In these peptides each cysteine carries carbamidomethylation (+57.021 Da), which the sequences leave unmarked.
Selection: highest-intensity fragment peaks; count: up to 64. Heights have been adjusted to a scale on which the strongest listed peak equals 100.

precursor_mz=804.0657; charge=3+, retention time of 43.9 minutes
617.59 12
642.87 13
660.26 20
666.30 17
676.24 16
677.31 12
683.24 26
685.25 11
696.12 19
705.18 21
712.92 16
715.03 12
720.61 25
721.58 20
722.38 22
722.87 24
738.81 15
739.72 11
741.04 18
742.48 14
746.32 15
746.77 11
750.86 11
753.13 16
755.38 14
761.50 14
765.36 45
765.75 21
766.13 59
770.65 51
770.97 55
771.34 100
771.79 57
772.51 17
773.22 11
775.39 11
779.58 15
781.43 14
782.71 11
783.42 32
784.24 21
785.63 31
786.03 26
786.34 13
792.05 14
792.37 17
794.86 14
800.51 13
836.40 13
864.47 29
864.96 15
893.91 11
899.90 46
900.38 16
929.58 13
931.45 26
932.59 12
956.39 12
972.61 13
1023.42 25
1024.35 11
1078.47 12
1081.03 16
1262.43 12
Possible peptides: {"SYETMAGAGVPFSAN(deam)GRPLASGIR": "40%"}
Precursor neutral mass: 2409.175 Da
Annotation:
- b(6), 683.24
- b(14)++, 685.25
- y(14)++ or b(7)-H2O, 722.38
- b(16)++, 771.34
- y(16)++, 800.51
- y(18)++, 864.47
- y(19)++, 899.90

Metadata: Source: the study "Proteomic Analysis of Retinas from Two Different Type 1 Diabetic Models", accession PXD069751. Organism of origin: Mus musculus. Conditions of this sample: material: retina. For digestion, trypsin was used. Measured on Orbitrap Eclipse (CID). Fragments were measured at unit resolution, so match them within 0.5 m/z.